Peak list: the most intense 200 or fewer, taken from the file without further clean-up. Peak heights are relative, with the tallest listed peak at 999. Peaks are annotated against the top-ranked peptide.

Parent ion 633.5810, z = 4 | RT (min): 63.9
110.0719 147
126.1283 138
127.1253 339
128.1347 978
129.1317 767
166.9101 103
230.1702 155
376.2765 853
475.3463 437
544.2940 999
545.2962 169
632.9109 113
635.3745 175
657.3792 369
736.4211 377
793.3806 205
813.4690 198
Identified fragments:
m/z 110.07: Imm-H
m/z 126.13: tag reporter
m/z 127.13: tag reporter
m/z 128.13: tag reporter
m/z 129.13: tag reporter
m/z 230.17: tag ion
m/z 376.28: y(1)
m/z 475.35: y(2)
m/z 544.29: b(4)
m/z 545.30: b(4) 13C
m/z 635.37: y(3)
m/z 657.38: b(5)
m/z 736.42: y(4)
m/z 793.38: b(13)^2
m/z 813.47: b(7)
Ranking:
  [TMT6plex]-AGADIVGVNC[Carbamidomethyl]HFDPLTC[Carbamidomethyl]VK[TMT6plex] (confidence 0.90)
Formula: C105[13C]8H181N27[15N]2O32S2 | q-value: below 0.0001 | Protein match: Betaine--homocysteine S-methyltransferase 1 (bhmt, Q32LQ4) | Measured neutral mass: 2530.295 Da | Residues the ladder does not order: A1-D4, V6-G7, V8-D13, P14-L15

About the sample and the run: The sample under study is from Danio rerio. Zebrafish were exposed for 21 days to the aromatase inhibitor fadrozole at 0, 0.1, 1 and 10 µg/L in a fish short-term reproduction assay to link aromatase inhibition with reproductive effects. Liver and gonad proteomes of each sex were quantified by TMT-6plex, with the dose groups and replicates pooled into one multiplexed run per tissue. Conditions of this sample: material: testis; time: 21 days exposure. Protein digestion was performed with trypsin. Spectra from Q Exactive.